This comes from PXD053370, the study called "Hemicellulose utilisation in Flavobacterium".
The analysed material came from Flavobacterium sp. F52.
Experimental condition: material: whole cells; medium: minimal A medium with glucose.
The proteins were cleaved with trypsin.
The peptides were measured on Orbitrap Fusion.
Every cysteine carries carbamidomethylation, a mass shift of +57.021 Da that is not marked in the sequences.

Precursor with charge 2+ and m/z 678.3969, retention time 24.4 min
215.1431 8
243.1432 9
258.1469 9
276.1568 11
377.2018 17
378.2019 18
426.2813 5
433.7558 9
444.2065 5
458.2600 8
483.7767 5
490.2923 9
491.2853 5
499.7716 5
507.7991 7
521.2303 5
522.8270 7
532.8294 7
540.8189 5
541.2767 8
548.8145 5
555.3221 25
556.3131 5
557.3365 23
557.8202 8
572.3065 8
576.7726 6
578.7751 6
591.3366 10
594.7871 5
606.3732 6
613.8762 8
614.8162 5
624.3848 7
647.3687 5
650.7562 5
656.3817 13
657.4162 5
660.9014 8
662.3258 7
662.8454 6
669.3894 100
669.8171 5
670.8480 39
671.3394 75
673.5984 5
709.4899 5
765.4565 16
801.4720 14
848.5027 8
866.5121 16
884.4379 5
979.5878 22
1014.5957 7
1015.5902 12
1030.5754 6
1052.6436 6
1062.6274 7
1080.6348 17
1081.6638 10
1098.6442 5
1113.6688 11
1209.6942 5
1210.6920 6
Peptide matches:
1. ELVGRPLTLTEK: 50%
2. EIVGRPLTLTEK: 50%
The sequence fits with Ile and with Leu.
Neutral mass: 1354.779 Da
Fragment matches, assuming the first:
276.1568: y2
377.2018: y3
490.2923: y4
591.3366: y5
801.4720: y7
1014.5957: y9
507.7991: y9²⁺
1113.6688: y10
557.3365: y10²⁺
613.8762: y11²⁺
555.3221: b5
765.4565: b7
866.5121: b8
433.7558: b8²⁺
979.5878: b9
1080.6348: b10
540.8189: b10²⁺
1209.6942: b11
258.1469: y2-H2O
548.8145: y10-NH3²⁺
848.5027: b8-H2O
1062.6274: b10-H2O
215.1431: a2
1052.6436: a10
669.3894: p-H2O²⁺
426.2813: LVGR internal
1210.6920: b11+i